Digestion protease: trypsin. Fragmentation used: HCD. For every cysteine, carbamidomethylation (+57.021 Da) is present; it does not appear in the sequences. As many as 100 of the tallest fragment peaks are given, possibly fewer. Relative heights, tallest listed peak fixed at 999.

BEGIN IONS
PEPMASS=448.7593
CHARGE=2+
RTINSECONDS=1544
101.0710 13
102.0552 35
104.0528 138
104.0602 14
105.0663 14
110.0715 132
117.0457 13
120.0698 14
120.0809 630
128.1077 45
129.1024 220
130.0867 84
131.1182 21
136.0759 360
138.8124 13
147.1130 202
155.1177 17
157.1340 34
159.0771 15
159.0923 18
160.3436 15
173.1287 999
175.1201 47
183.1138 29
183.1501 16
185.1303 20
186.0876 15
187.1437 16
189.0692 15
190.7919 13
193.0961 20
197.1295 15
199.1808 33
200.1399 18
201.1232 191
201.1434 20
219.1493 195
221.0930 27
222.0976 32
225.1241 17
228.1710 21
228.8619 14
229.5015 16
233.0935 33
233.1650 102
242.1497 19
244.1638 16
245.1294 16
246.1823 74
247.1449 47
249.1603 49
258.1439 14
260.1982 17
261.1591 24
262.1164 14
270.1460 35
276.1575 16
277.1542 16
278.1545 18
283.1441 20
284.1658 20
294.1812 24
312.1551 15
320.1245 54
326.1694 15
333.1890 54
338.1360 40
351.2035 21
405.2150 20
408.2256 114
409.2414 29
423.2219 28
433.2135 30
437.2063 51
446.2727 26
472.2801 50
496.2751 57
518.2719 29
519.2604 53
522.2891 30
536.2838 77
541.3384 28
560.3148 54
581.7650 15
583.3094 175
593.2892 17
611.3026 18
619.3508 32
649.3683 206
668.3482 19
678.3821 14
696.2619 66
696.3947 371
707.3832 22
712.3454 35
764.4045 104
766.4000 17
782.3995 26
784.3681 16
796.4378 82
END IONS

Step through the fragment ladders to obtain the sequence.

Precursor record: m/z 448.7593 | charge 2+ | neutral mass 895.504 Da.

y series, C-terminal end first, starting from the mass of water plus a proton (19.018):
y1 147.1130: +128.0952 = K
y2 246.1823: +99.0693 = V
y3 409.2414: +163.0591 = Y
y4 496.2751: +87.0337 = S
y5 583.3094: +87.0343 = S
y6 696.3947: +113.0853 = L/I
The last y ion falls 200.12 short of MH+, which corresponds to tentatively L/I + S, or T + V, order unknown

So far the sequence reads <gap 200.12>LSSYVK, with masses in place of the unread parts. Read L as L or I.

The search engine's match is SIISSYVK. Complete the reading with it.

200.12 = SI (calculated 200.116)
Whole peptide: calculated 895.501 Da, measured 895.504.

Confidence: 99%
Interpreted peaks: y1-H2O = 129.10; y1-NH3 = 130.09; immonium Y = 136.08; y1 = 147.11; a2 = 173.13; b2-H2O = 183.11; b2 = 201.12; y2-H2O = 228.17; y2 = 246.18; int SSY-H2O = 320.12; int SSY = 338.14; y3 = 409.24; int SSYV = 437.21; y4 = 496.28; y5 = 583.31; y6-H2O = 678.38; y6 = 696.39